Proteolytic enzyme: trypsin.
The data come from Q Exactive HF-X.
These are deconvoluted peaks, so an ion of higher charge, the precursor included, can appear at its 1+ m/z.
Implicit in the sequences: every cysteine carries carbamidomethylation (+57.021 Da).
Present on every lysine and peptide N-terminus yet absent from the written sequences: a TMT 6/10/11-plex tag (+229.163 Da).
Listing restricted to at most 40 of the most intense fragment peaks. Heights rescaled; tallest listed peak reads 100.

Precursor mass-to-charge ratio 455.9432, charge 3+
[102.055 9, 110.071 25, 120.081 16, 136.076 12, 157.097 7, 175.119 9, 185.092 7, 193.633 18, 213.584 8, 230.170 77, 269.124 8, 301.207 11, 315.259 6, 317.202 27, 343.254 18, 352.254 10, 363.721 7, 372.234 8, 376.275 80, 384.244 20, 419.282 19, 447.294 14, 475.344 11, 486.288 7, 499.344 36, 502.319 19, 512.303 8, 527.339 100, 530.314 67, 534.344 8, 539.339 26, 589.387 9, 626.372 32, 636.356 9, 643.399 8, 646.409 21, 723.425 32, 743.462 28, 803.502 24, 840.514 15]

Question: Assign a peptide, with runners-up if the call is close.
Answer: ATQIPSYK
Assignment confidence: near certain
Other contenders: none found

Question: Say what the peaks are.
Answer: 136.076 (imm Y); 230.170 (cleaved tag); 301.207 (b1); 376.275 (y1); 384.244 (b2-H2O); 502.319 (a3); 512.303 (b3-H2O); 530.314 (b3); 539.339 (y2); 626.372 (y3); 643.399 (b4); 723.425 (y4)

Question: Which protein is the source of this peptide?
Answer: Prostatic acid phosphatase (ACP3, P15309), residues 274 to 281.